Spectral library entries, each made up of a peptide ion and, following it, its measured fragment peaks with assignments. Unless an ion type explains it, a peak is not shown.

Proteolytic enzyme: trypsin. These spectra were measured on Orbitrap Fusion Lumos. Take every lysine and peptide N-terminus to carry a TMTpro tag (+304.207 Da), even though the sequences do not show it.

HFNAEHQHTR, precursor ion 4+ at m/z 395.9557
110.071	100	immonium H
120.081	72	immonium F
158.092	8	y1-NH3
175.118	18	y1
221.641	18	b1^2
262.119	12	internal FN
262.140	12	y4-H2O^2
276.166	31	y2
295.175	12	b2^2
305.214	27	cleaved tag
315.129	5	internal NAE
339.676	19	y5^2
352.196	49	b3^2
387.714	19	b4^2
413.225	54	y3
414.278	28	a1
439.715	13	y7^2
442.274	67	b1
452.235	10	b5^2
488.224	12	y8-NH3^2
496.735	9	y8^2
523.273	9	y4-H2O
524.259	17	y4-NH3
541.283	40	y4
570.271	9	y9^2
678.341	27	y5
790.361	4	y6-NH3
807.382	9	y6
878.421	9	y7
903.466	10	b5
Probability correct: 0.99

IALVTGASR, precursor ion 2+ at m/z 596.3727
175.119	59	y1
245.124	37	y2-NH3
305.214	47	cleaved tag
390.210	18	y4
390.304	39	a1
418.298	77	b1
474.229	22	y5-NH3
489.336	58	b2
491.257	26	y5
587.367	31	precursor-H2O^2
590.324	25	y6
602.419	92	b3
701.485	58	b4
703.409	28	y7
774.445	100	y8
802.540	16	b5
859.557	16	b6
930.595	20	b7
Probability correct: 0.99

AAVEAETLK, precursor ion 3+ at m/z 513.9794
201.087	7	internal EA
305.214	5	cleaved tag
376.252	12	b1
447.289	47	b2
451.320	100	y1
518.364	4	a3
546.357	58	b3
564.404	37	y2
665.452	20	y3
675.399	77	b4
746.437	32	b5
776.481	5	y4-H2O
794.494	5	y4
875.479	13	b6
958.516	10	b7-H2O
976.529	4	b7
Probability correct: 0.99